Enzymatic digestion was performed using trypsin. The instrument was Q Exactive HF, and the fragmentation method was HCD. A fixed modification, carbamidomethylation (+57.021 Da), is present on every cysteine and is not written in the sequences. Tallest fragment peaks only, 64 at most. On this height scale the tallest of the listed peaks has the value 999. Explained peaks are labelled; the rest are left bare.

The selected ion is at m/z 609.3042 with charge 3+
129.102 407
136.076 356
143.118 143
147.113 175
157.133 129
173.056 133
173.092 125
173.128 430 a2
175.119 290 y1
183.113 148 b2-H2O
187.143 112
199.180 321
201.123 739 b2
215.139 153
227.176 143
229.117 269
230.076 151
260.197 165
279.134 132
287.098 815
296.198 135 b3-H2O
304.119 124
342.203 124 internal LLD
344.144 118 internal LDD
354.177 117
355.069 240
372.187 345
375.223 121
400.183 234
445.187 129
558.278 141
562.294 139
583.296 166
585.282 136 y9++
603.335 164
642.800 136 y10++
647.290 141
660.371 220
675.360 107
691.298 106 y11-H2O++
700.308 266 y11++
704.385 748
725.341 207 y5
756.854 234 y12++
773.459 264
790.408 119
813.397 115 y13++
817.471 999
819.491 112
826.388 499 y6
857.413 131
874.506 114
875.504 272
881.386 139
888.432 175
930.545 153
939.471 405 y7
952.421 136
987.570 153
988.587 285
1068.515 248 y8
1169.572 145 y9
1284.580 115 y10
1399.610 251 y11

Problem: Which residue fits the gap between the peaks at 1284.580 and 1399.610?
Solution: The gap equals 115.030 and corresponds to aspartate (D), which has a residue mass of 115.027.

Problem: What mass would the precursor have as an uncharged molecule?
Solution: Neutral mass = 3 × (m/z − 1.00728) = 1824.891 Da.

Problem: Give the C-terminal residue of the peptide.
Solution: Arginine (R)

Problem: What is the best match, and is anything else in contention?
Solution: ISLLDDTELTCDFKR (99%)

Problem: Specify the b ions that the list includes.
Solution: b2.

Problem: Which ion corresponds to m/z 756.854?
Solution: m/z 756.854 is labelled y12++, which refers to the last 12 residues (LDDTELTCDFKR), charge 2+.

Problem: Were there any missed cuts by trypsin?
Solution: Yes, 1; the enzyme did not cut after K14.

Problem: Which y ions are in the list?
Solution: y1, y5, y6, y7, y8, y9, y10, y11, y12 and y13.